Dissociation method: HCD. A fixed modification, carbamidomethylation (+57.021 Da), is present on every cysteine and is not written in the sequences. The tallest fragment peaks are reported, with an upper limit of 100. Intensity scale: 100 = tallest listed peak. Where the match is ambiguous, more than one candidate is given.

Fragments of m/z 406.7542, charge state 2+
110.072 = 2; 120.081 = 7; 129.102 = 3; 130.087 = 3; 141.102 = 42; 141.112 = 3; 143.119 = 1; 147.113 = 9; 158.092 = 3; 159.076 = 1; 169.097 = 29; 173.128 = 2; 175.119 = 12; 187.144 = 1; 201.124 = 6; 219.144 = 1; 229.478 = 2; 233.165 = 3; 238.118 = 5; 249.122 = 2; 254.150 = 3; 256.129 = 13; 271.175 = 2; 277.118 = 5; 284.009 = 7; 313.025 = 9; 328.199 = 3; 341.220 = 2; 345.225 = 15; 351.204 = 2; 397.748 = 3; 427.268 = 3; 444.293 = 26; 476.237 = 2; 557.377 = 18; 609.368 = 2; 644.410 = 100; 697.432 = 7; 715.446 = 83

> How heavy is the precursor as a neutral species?
It comes to 811.494 Da, via (m/z − 1.00728) × 2.

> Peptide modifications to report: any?
No, none.

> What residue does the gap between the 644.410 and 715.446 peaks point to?
Difference 71.036, in line with alanine (A) (residue mass 71.037).

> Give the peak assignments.
y1 +R 175.119, y3 +GL 345.225, y4 +V 444.293, y5 +L 557.377, y6 +S 644.410, y7 +A 715.446, b2 +PA 169.097, b3 +S 256.129, y1-NH3 158.092, y2-NH3 271.175, y3-NH3 328.199, y4-NH3 427.268, y7-H2O 697.432, b3-H2O 238.118, b4-H2O 351.204, a2 141.102, parent-H2O++ 397.748, int(AS) 159.076, int(SL-CO) 173.128, int(SL) 201.124

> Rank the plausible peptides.
PASLVGLR - 99%

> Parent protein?
Syntenin-1 (SDCBP, O00560), residues 146 to 153; number of other genes with the same peptide: 1.

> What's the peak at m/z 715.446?
The signal at m/z 715.446 is annotated y7: the last 7 residues (ASLVGLR), charge 1+.

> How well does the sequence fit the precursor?
m/z calculated: 406.7531. Resulting error: +2.8 ppm.